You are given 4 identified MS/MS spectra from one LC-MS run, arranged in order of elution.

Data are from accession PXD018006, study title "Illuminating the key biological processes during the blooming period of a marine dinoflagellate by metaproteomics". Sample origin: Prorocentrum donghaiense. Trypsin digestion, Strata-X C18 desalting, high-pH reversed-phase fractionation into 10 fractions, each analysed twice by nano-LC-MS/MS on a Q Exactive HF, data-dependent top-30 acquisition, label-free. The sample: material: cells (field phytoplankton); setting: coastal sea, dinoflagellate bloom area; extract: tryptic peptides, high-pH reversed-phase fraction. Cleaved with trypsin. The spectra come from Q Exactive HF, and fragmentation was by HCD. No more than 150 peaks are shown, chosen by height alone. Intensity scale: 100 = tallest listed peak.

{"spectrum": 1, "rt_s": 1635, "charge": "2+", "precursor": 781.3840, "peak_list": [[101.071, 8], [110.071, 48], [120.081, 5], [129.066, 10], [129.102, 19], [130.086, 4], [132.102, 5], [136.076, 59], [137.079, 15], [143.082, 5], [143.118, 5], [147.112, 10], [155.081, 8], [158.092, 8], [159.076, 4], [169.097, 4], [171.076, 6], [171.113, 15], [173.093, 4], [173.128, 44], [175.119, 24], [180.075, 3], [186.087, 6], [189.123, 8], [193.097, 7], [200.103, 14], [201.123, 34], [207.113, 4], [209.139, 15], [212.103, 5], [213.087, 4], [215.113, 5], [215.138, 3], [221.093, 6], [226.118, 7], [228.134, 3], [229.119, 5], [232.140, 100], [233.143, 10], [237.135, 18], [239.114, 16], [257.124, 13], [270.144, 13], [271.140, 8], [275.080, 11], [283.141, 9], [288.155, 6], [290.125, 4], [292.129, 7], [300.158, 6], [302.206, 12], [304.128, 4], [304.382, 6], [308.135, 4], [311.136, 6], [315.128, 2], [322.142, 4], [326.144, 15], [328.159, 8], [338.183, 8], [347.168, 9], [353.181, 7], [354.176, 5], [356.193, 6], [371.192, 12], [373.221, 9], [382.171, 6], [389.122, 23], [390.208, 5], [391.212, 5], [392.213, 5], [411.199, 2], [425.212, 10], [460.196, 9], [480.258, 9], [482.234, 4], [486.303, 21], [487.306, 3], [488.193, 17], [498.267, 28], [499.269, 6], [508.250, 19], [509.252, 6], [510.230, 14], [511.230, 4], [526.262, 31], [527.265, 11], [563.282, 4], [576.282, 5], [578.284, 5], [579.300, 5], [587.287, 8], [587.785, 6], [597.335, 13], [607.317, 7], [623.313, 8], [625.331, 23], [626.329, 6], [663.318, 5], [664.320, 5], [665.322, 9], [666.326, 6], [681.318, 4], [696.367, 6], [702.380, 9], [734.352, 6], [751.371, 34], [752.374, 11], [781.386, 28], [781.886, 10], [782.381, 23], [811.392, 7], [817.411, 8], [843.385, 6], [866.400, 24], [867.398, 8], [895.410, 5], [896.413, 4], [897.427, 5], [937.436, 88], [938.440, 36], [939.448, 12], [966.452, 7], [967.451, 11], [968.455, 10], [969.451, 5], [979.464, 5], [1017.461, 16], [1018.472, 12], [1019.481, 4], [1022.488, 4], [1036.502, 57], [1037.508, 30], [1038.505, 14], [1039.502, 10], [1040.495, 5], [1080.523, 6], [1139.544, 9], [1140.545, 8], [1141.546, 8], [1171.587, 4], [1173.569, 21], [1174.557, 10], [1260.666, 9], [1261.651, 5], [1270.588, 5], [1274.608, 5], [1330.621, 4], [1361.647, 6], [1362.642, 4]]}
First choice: TLSSHVADQIYDGR [0.99]
Mods: none
Elemental formula: C66H104N20O24
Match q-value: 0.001
Protein match: argininosuccinate synthase (PCOR1329_LOCUS53899, A0ABN9V2U3)
Fragment ions:
* 101.071 = Imm-Q
* 110.071 = Imm-H
* 136.076 = Imm-Y
* 137.079 = Imm-Y isotope
* 143.118 = int VA-CO
* 158.092 = y1-NH3
* 171.113 = int VA
* 173.128 = int LS-CO
* 175.119 = y1
* 201.123 = int LS
* 209.139 = int HV-CO
* 215.113 = y2-NH3
* 215.138 = b2
* 232.140 = y2
* 233.143 = y2 isotope
* 237.135 = int HV
* 270.144 = int LSS-H2O
* 288.155 = int LSS
* 315.128 = int ADQ
* 347.168 = y3
* 371.192 = b4-H2O
* 411.199 = int SSHV
* 425.212 = int LSSH
* 498.267 = a5
* 499.269 = a5 isotope
* 508.250 = b5-H2O
* 509.252 = b5-H2O isotope
* 510.230 = y4
* 511.230 = y4 isotope
* 526.262 = b5
* 527.265 = b5 isotope
* 578.284 = y10-H2O 2+
* 587.287 = y10 2+
* 587.785 = y10 2+ isotope
* 597.335 = a6
* 607.317 = b6-H2O
* 623.313 = y5
* 625.331 = b6
* 626.329 = b6 isotope
* 696.367 = b7
* 734.352 = y6-NH3
* 751.371 = y6
* 752.374 = y6 isotope
* 781.386 = parent 2+
* 781.886 = parent 2+ isotope
* 811.392 = b8
* 866.400 = y7
* 867.398 = y7 isotope
* 937.436 = y8
* 938.440 = y8 isotope
* 939.448 = y8 2nd isotope
* 1036.502 = y9
* 1037.508 = y9 isotope
* 1038.505 = y9 2nd isotope
* 1039.502 = y9 3rd isotope
* 1173.569 = y10
* 1330.621 = b12

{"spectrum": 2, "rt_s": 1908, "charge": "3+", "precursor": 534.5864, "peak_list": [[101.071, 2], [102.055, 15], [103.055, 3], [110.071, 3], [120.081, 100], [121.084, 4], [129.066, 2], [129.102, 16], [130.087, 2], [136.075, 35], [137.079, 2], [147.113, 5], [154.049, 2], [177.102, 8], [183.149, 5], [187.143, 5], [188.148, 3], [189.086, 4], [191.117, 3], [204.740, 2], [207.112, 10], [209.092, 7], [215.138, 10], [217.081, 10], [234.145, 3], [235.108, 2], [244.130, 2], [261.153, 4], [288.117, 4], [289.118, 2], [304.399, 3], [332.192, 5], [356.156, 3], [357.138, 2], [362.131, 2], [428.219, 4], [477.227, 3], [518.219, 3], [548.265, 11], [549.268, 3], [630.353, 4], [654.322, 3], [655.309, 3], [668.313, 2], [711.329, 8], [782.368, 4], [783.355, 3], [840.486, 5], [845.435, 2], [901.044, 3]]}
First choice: QSGTLEGFAYSEANK [0.90]
Mods: none
Elemental formula: C69H104N18O26
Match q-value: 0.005
Fragment ions:
* 101.071 = a1
* 102.055 = Imm-E
* 120.081 = Imm-F
* 121.084 = Imm-F isotope
* 129.102 = y1-H2O
* 130.087 = y1-NH3
* 136.075 = Imm-Y
* 137.079 = Imm-Y isotope
* 147.113 = y1
* 187.143 = int TL-CO
* 189.086 = int SE-CO
* 207.112 = int AY-CO
* 215.138 = int TL
* 217.081 = int SE
* 235.108 = int AY
* 244.130 = y2-NH3
* 261.153 = y2
* 288.117 = int SEA
* 332.192 = y3
* 356.156 = b4-H2O
* 357.138 = b4-NH3
* 548.265 = y5
* 549.268 = y5 isotope
* 655.309 = b7-H2O
* 711.329 = y6
* 782.368 = y7

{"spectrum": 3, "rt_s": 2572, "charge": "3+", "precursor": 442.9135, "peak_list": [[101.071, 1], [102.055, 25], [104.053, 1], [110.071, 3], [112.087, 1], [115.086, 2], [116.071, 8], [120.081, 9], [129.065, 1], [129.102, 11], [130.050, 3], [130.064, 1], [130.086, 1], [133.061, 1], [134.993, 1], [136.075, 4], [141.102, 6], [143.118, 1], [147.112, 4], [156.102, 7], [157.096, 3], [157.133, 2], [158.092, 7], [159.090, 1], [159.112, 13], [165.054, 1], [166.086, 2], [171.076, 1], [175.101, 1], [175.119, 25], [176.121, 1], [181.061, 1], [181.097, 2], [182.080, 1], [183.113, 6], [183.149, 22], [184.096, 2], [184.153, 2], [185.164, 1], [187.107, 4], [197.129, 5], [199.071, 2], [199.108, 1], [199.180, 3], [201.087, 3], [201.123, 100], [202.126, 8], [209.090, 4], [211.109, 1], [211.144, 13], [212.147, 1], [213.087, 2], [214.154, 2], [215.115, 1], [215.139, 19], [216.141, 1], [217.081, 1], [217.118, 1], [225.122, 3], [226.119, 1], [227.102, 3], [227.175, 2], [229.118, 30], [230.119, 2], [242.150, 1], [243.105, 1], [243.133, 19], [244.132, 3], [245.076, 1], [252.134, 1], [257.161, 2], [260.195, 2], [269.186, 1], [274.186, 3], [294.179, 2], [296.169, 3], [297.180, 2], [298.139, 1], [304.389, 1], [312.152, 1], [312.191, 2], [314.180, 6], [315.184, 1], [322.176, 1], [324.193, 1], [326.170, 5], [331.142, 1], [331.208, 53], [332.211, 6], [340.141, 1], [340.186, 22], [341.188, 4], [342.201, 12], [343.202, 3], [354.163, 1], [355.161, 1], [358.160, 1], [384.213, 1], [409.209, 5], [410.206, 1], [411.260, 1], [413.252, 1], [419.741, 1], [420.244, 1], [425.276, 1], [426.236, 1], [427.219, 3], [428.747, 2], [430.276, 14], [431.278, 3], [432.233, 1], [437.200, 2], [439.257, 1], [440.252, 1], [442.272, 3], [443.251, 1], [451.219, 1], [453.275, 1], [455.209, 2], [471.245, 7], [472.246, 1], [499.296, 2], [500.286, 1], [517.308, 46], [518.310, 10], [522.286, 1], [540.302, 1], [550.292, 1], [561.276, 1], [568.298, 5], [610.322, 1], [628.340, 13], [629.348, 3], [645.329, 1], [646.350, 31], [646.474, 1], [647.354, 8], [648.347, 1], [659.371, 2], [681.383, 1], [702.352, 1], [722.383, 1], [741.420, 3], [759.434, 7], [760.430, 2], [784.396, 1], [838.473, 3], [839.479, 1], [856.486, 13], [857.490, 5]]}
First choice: DLIEPLESVGVR [0.99]
Mods: none
Elemental formula: C58H99N15O20
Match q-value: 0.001
Protein match: PsbP C-terminal domain-containing protein (PCOR1329_LOCUS47698, A0ABN9UDT2)
Fragment ions:
* 102.055 = Imm-E
* 112.087 = Imm-R-NH3
* 129.102 = int VG-CO
* 157.096 = int VG
* 158.092 = y1-NH3
* 159.112 = int SV-CO
* 175.119 = y1
* 176.121 = y1 isotope
* 183.149 = int PL-CO
* 184.153 = int PL-CO isotope
* 187.107 = int SV
* 199.071 = int ES-H2O
* 199.108 = int EP-CO
* 199.180 = int LI-CO
* 201.123 = a2
* 202.126 = a2 isotope
* 209.090 = int EP-H2O
* 211.109 = b2-H2O
* 211.144 = int PL
* 212.147 = int PL isotope
* 215.139 = int IE-CO
* 216.141 = int IE-CO isotope
* 217.081 = int ES
* 225.122 = int IE-H2O
* 227.102 = int EP
* 227.175 = int LI
* 229.118 = b2
* 230.119 = b2 isotope
* 243.133 = int IE
* 257.161 = y2-NH3
* 274.186 = y2
* 314.180 = y3-NH3
* 315.184 = y3-NH3 isotope
* 322.176 = int IEP-H2O
* 324.193 = b3-H2O
* 331.208 = y3
* 332.211 = y3 isotope
* 340.186 = int IEP
* 341.188 = int IEP isotope
* 342.201 = b3
* 343.202 = b3 isotope
* 413.252 = y4-NH3
* 419.741 = y8-H2O 2+
* 420.244 = y8-H2O 2+ isotope
* 427.219 = int PLES
* 428.747 = y8 2+
* 430.276 = y4
* 431.278 = y4 isotope
* 443.251 = a4
* 471.245 = b4
* 472.246 = b4 isotope
* 499.296 = y5-H2O
* 500.286 = y5-NH3
* 517.308 = y5
* 518.310 = y5 isotope
* 540.302 = a5
* 568.298 = b5
* 628.340 = y6-H2O
* 629.348 = y6-H2O isotope
* 646.350 = y6
* 647.354 = y6 isotope
* 681.383 = b6
* 741.420 = y7-H2O
* 759.434 = y7
* 838.473 = y8-H2O
* 839.479 = y8-H2O isotope
* 856.486 = y8
* 857.490 = y8 isotope

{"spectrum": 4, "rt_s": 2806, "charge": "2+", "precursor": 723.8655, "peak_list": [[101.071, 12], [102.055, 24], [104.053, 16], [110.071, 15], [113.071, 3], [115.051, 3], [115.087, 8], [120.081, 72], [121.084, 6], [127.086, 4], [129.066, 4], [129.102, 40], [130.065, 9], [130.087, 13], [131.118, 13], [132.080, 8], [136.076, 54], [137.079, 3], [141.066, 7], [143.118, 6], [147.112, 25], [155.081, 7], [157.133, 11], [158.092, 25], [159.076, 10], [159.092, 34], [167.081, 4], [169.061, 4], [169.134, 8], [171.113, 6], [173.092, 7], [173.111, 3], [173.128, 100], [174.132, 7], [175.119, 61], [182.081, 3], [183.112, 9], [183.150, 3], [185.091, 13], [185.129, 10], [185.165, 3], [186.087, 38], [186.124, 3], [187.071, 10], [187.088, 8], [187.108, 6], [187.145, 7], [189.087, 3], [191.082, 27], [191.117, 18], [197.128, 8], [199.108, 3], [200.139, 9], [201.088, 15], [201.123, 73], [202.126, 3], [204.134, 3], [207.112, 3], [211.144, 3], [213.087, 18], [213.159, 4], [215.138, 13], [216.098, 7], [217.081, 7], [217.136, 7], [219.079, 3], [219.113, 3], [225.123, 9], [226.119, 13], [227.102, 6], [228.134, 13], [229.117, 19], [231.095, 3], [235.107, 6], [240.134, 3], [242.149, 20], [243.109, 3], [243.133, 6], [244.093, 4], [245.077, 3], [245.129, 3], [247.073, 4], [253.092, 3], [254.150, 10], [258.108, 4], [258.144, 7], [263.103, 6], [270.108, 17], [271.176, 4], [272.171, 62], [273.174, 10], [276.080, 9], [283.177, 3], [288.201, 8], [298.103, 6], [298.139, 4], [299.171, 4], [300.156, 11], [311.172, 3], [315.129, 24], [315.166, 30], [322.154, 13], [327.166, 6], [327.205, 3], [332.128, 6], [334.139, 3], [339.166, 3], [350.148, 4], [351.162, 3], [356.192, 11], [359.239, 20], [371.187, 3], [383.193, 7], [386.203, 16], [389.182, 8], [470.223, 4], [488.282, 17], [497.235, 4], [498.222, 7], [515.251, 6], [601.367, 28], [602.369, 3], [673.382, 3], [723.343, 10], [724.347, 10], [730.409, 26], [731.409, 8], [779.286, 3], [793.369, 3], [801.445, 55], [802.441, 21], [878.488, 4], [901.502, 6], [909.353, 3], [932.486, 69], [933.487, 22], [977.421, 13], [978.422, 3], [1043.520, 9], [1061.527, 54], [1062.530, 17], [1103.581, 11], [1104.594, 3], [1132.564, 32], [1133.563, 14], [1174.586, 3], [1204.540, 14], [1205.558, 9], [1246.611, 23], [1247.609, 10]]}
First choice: SLNAEMAELEALR [0.99]
Mods: none
Elemental formula: C60H103N17O22S
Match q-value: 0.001
Protein match: Uncharacterized protein (PCOR1329_LOCUS43990, A0ABN9U020)
Fragment ions:
* 102.055 = Imm-E
* 104.053 = Imm-M
* 157.133 = int AL-CO
* 158.092 = y1-NH3
* 173.092 = int AE-CO
* 173.128 = a2
* 174.132 = a2 isotope
* 175.119 = y1
* 183.112 = b2-H2O
* 185.129 = int AL
* 186.087 = int NA
* 200.139 = int LN-CO
* 201.088 = int AE
* 201.123 = b2
* 202.126 = b2 isotope
* 215.138 = int EL-CO
* 225.123 = int EL-H2O
* 228.134 = int LN
* 243.133 = int EL
* 271.176 = y2-NH3
* 288.201 = y2
* 298.139 = b3-NH3
* 299.171 = int LNA
* 315.129 = int NAE
* 315.166 = b3
* 332.128 = int AEM
* 359.239 = y3
* 386.203 = b4
* 488.282 = y4
* 497.235 = b5-H2O
* 498.222 = b5-NH3
* 515.251 = b5
* 601.367 = y5
* 602.369 = y5 isotope
* 730.409 = y6
* 731.409 = y6 isotope
* 801.445 = y7
* 932.486 = y8
* 933.487 = y8 isotope
* 1043.520 = y9-H2O
* 1061.527 = y9
* 1062.530 = y9 isotope
* 1132.564 = y10
* 1133.563 = y10 isotope
* 1246.611 = y11
* 1247.609 = y11 isotope